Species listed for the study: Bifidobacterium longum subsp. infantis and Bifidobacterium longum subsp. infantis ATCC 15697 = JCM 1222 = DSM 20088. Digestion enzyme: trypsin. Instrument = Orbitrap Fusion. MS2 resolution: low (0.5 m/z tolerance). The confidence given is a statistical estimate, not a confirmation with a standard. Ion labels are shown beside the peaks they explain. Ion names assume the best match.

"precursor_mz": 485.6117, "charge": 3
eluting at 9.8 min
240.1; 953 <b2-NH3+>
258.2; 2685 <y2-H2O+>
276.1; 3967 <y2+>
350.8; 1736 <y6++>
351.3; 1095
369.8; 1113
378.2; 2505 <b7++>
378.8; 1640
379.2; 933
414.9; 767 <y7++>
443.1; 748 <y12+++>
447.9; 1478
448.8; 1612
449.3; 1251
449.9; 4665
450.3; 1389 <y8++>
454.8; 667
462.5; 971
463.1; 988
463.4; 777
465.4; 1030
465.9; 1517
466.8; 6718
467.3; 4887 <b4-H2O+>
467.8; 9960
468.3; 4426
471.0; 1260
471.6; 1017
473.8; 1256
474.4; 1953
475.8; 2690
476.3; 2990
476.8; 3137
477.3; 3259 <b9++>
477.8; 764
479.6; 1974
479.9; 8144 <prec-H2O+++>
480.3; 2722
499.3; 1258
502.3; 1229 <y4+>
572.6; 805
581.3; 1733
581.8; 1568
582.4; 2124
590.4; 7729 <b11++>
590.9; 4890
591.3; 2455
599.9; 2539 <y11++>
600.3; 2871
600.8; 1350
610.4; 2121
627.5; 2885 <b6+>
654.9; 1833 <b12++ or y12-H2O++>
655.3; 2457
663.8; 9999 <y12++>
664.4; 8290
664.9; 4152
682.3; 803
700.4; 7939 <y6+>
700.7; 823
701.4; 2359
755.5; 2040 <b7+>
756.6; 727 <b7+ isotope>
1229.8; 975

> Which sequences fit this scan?
KKVEAAKPTPEEK - near certain, 99%

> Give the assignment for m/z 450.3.
The signal at m/z 450.3 is annotated y8++: the last 8 residues (AKPTPEEK), charge 2+.

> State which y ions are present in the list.
y2, y4, y6, y7, y8, y11 and y12.